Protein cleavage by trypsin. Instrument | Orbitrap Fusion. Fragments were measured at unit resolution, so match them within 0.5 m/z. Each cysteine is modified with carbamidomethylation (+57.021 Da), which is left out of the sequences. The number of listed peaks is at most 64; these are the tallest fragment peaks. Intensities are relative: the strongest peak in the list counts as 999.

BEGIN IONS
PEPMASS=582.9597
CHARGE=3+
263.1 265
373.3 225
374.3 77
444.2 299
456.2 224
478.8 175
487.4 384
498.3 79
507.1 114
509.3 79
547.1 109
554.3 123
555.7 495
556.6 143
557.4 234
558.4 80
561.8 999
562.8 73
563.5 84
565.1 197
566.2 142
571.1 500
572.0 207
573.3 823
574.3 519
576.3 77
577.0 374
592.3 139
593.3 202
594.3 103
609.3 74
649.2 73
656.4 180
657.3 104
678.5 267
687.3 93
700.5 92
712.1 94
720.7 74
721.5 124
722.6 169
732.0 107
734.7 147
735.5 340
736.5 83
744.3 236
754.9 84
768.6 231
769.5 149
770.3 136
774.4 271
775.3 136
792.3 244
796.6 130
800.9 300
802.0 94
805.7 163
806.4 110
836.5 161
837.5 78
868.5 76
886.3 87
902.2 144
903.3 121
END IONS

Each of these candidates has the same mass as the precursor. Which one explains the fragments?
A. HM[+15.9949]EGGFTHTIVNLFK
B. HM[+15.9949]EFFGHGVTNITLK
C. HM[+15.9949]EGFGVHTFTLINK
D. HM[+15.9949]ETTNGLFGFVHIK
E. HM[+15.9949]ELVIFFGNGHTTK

C (HM[+15.9949]EGFGVHTFTLINK). b and y ions matched to peaks: 3 for A, 6 for B, 13 for C, 7 for D and 6 for E.

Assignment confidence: 99%
Peak labels: y4 = 487.4, prec-H2O^3 = 577.0, y6 = 735.5, b14^2 = 800.9, b7 = 774.4, b8^2 = 456.2, y14^2 = 805.7, y7 = 836.5, b7 13C = 775.3, y13^2 = 732.0, b12^2 = 687.3, y6 13C = 736.5, y7 13C = 837.5